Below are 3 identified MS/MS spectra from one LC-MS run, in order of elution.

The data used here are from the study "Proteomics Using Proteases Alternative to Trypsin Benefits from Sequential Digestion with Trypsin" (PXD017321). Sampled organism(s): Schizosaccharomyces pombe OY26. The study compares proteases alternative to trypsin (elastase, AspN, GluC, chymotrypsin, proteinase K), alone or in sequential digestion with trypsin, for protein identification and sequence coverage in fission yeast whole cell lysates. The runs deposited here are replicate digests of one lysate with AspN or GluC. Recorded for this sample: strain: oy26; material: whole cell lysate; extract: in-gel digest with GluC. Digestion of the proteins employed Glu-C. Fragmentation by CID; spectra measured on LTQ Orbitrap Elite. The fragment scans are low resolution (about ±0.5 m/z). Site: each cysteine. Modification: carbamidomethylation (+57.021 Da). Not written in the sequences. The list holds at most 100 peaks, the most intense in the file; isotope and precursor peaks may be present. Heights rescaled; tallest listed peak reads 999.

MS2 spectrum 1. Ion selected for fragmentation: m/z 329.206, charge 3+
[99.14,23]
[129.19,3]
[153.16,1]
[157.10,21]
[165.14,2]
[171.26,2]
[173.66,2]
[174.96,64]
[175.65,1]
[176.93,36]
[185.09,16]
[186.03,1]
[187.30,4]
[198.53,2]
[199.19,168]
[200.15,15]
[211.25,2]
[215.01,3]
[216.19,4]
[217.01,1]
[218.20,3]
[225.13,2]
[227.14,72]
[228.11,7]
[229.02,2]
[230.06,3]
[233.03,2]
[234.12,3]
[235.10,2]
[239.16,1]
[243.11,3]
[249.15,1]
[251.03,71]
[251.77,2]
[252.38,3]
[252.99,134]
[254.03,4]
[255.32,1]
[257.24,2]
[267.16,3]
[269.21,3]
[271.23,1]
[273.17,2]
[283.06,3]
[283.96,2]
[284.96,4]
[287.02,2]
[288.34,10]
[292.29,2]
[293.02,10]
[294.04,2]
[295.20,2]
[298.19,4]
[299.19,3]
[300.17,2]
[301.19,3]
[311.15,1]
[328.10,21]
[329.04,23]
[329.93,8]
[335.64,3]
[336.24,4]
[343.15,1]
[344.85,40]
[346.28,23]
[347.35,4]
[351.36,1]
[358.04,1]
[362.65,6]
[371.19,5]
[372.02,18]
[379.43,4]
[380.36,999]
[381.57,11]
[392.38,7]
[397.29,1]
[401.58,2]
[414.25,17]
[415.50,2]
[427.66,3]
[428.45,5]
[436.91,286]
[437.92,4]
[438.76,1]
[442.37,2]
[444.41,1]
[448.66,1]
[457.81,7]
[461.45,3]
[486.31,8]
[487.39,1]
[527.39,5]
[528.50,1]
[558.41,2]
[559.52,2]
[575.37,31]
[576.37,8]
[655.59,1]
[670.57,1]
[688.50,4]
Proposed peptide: LLAINDKKA (very strong)
Mods: none
Calculated mass: 984.5968 Da
Explained intensity: 70%
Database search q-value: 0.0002
Source protein: Peptidyl-prolyl cis-trans isomerase (fkh1, O42993)
Residues whose order the peaks leave open: N5-D6, K7-A9
Peak identities:
199.19 → a2
227.14 → b2
344.85 → y6^2+
346.28 → y3
380.36 → y7^2+
436.91 → y8^2+
575.37 → y5
576.37 → y5 iso1

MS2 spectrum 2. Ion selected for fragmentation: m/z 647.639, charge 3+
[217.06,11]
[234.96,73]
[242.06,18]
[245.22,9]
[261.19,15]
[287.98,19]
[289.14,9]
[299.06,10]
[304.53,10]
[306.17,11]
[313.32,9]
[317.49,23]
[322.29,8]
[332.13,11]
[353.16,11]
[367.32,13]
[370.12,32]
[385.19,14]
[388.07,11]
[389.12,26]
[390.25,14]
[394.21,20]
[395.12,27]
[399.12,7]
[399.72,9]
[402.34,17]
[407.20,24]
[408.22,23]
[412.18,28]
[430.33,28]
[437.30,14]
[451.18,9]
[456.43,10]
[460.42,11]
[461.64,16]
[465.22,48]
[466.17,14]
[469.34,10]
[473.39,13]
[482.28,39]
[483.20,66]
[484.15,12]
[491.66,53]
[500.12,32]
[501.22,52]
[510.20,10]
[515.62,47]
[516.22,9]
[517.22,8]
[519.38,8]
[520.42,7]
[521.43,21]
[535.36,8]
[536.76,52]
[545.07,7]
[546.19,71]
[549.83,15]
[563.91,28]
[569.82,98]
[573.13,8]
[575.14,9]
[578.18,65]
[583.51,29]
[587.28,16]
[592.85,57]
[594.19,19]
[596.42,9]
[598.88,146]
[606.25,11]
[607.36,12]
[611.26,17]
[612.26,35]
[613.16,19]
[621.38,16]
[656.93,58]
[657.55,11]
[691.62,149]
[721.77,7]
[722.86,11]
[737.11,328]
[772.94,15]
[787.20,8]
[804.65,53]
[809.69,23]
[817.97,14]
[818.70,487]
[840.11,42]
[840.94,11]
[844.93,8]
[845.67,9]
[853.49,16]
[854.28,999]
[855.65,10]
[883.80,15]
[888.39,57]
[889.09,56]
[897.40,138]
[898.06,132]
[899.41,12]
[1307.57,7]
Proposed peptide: RNHILYSNRSACYASE (very strong)
Mods: only the fixed ones
Calculated mass: 1939.8959 Da
Explained intensity: 54%
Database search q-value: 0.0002
Source protein: Heat shock protein sti1 homolog (sti1, Q9USI5)
Residues whose order the peaks leave open: R1-I4, L5-A11
Peak identities:
234.96 → y2
521.43 → b4
569.82 → b14^3+
598.88 → b15^3+
656.93 → b11^2+
737.11 → b12^2+
818.70 → b13^2+
854.28 → b14^2+
888.39 → b15-H2O^2+
897.40 → b15^2+

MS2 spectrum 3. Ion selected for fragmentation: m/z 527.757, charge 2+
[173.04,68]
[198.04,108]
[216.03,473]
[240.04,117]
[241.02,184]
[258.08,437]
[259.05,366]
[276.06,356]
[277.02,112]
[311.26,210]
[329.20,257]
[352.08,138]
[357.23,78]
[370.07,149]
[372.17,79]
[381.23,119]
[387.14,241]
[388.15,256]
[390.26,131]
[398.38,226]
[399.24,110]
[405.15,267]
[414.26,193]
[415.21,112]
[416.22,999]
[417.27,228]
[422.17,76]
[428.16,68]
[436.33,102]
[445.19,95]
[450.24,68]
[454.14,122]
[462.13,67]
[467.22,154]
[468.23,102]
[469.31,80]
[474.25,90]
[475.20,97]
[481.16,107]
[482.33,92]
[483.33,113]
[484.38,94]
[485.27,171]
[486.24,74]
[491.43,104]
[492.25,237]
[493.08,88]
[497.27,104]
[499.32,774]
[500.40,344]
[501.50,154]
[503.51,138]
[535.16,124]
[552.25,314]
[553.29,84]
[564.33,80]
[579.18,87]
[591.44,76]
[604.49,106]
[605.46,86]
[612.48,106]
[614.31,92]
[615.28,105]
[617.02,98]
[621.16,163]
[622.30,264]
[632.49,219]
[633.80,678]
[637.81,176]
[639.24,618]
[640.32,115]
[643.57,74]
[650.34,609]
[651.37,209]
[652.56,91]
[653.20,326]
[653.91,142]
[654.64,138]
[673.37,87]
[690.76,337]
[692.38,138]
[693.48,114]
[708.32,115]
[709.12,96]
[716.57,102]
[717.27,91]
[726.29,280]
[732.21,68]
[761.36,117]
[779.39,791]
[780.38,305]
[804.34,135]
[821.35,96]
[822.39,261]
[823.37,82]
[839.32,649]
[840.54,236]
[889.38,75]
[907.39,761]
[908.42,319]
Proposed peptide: SKLSSFEQE (very strong)
Mods: none
Calculated mass: 1053.4979 Da
Explained intensity: 44%
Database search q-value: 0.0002
Source protein: Sporulation-specific protein 15 (spo15, Q10411)
Residues whose order the peaks leave open: S1-K2
Peak identities:
198.04 → b2-H2O
216.03 → b2
276.06 → y2
311.26 → b3-H2O
329.20 → b3
387.14 → y3-H2O
405.15 → y3
416.22 → b4
417.27 → b4 iso1
485.27 → b5-H2O
535.16 → y4-NH3
552.25 → y4
553.29 → y4 iso1
639.24 → y5
640.32 → y5 iso1
650.34 → b6
651.37 → b6 iso1
726.29 → y6
761.36 → b7-H2O
779.39 → b7
780.38 → b7 iso1
821.35 → y7-H2O
839.32 → y7
889.38 → b8-H2O
907.39 → b8
908.42 → b8 iso1